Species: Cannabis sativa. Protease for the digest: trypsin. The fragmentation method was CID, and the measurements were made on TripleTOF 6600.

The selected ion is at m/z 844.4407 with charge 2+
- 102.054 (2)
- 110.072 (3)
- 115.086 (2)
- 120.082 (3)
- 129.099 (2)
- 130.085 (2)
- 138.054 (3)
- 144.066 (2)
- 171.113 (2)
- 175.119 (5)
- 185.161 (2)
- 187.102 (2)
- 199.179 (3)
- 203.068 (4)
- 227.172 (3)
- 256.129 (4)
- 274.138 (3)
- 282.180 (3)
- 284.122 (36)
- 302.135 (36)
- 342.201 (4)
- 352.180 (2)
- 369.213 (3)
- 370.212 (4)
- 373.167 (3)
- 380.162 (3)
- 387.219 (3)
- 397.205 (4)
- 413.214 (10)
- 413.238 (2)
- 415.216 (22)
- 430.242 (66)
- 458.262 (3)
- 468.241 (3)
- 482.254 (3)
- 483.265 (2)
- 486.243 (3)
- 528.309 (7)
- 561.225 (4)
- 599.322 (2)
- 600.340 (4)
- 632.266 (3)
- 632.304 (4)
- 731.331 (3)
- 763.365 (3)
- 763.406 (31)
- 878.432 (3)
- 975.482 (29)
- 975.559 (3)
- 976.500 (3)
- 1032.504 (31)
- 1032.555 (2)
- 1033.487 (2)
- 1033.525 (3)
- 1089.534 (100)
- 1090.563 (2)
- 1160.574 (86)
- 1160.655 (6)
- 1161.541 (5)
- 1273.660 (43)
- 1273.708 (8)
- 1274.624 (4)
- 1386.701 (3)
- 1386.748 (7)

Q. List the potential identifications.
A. DSVILAGGPDYAVPTGR (0.99)

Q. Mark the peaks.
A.
  1089.534 y11+
  1160.574 y12+
  430.242 y4+
  1273.660 y13+
  284.122 b3-H2O+
  302.135 b3+
  1032.504 y10+
  763.406 y7+
  975.482 y9+
  415.216 b4+
  413.214 y4-NH3+
  528.309 b5+
  1386.748 y14+
  175.119 y1+
  397.205 b4-H2O+
  600.340 y6+
  203.068 b2+
  256.129 PTG internal
  274.138 a3+
  878.432 y8+
  369.213 AVPT internal
  171.113 AV internal

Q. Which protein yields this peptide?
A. peroxidase (A0A803Q409), residues 470 to 486; number of other genes with the same peptide: 2.

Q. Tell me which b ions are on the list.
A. b2, b3, b4 and b5.